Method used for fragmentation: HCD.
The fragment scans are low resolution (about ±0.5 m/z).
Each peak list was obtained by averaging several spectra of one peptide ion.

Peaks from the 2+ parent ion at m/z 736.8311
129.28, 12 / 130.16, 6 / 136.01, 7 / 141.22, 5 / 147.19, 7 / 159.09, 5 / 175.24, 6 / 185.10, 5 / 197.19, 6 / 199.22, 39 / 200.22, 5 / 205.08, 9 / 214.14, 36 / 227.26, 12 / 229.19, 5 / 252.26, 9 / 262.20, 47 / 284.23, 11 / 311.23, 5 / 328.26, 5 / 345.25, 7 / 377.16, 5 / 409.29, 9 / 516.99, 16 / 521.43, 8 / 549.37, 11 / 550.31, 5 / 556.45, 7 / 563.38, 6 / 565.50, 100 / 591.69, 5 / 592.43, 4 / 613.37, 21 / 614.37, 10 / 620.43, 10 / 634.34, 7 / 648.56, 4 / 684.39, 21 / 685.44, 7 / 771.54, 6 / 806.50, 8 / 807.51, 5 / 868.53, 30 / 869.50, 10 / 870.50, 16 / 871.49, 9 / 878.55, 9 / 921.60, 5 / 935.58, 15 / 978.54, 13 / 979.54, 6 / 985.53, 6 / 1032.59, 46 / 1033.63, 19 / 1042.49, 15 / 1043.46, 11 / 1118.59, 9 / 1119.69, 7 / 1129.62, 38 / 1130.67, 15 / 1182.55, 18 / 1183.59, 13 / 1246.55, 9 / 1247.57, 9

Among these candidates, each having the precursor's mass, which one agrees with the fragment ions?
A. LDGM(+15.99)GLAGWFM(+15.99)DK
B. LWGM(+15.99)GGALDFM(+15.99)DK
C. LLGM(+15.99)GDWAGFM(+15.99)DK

Option: C; peptide: LLGM(+15.99)GDWAGFM(+15.99)DK. In terms of matched b and y ions, the counts are 6 for A, 4 for B and 13 for C.

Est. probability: 99%
Matched peaks: y1 at 147.19, W immonium at 159.09, a2 at 199.22, b2 at 227.26, y2 at 262.20, b3 at 284.23, y3 at 409.29, y4 at 556.45, y5 at 613.37, y5 iso1 at 614.37, y6 at 684.39, y6 iso1 at 685.44, b7-H2O at 771.54, y7 at 870.50, y7 iso1 at 871.49, y8 at 985.53, y9 at 1042.49, y9 iso1 at 1043.46, y11 at 1246.55, y11 iso1 at 1247.57